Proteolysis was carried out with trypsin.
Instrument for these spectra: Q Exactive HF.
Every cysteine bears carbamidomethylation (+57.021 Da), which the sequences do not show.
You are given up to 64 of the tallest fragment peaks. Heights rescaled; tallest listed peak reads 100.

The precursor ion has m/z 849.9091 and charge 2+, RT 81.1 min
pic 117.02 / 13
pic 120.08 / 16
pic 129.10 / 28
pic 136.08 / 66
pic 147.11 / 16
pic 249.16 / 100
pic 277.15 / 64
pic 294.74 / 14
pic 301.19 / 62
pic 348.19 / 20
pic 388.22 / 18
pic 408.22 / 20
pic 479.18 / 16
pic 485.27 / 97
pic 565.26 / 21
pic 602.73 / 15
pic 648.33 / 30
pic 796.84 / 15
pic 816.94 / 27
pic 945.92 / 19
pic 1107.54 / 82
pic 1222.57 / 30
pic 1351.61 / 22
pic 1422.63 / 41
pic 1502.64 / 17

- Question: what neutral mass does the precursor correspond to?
  The neutral mass is 1697.804 Da, from (m/z − 1.00728) × 2.

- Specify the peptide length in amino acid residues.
  Residues: 15.

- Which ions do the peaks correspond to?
  y1 +K (147.11) | y3 +PG (301.19) | y4 +S (388.22) | y5 +P (485.27) | y6 +Y (648.33) | y10 (1107.54) | y11 +D (1222.57) | y12 +E (1351.61) | b2 +IY (277.15) | b3 +A (348.19) | y1-H2O (129.10) | a2 (249.16) | int. YAED (479.18) | F immonium (120.08) | Y immonium (136.08)

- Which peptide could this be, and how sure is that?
  IYAEDPNTFYPSPGK
Probability correct: 0.90

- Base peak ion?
  m/z 249.16, ion a2, the first 2 residues (IY), charge 1+, minus CO.

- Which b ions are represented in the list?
  b2 and b3.

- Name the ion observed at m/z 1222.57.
  Peak at m/z 1222.57, assigned y11: the last 11 residues (DPNTFYPSPGK), charge 1+.